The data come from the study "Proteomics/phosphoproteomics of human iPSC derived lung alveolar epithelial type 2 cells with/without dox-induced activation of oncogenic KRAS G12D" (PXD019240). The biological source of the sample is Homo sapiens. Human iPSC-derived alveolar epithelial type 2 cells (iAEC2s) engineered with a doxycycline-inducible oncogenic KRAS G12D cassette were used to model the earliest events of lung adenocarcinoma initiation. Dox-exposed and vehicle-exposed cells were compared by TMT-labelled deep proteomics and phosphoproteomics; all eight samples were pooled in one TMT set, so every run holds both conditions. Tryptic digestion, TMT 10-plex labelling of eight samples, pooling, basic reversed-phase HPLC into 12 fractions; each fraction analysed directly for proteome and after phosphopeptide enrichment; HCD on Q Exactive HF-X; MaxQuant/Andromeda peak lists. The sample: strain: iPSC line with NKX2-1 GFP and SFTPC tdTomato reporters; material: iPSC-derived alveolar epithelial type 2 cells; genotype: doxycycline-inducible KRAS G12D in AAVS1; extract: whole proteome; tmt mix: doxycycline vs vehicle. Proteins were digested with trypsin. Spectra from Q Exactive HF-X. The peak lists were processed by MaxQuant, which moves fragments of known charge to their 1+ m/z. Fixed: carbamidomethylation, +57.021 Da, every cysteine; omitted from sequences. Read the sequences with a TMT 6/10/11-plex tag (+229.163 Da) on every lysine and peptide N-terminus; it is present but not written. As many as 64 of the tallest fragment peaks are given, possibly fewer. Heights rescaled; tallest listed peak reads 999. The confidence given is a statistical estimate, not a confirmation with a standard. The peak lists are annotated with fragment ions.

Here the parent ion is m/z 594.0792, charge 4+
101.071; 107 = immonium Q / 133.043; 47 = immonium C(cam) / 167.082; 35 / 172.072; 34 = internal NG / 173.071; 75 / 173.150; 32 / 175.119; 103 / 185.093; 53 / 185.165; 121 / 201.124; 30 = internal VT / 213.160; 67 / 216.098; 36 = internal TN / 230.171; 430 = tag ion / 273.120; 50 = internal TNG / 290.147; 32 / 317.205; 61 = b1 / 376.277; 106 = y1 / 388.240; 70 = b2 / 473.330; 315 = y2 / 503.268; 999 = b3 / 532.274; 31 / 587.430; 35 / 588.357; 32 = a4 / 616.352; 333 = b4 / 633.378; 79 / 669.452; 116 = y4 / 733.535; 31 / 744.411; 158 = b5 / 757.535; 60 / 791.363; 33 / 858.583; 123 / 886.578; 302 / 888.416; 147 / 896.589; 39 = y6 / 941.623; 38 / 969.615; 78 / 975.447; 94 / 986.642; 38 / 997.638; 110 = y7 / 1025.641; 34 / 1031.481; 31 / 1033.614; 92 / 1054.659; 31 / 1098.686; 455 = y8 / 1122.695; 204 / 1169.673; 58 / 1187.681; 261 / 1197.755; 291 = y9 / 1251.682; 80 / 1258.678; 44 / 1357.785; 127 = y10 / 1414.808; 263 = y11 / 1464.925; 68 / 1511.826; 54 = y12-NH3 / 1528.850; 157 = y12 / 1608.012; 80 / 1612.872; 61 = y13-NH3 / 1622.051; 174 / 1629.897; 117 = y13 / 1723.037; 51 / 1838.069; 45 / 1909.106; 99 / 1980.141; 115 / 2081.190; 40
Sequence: SADLQTNGCVTTARPVPK
How sure: 99%
Mods: only the fixed ones
Molecular formula: C95[13C]8H175N27[15N]2O32S
Theoretical neutral mass: 2372.2888 Da
Matched intensity: 60%
Bond coverage: 15 of 17
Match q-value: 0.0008
Protein match: Arsenite methyltransferase (AS3MT, Q9HBK9)
Position in protein: 24-41
Taxon: Homo sapiens
Neutral mass: 2372.288 Da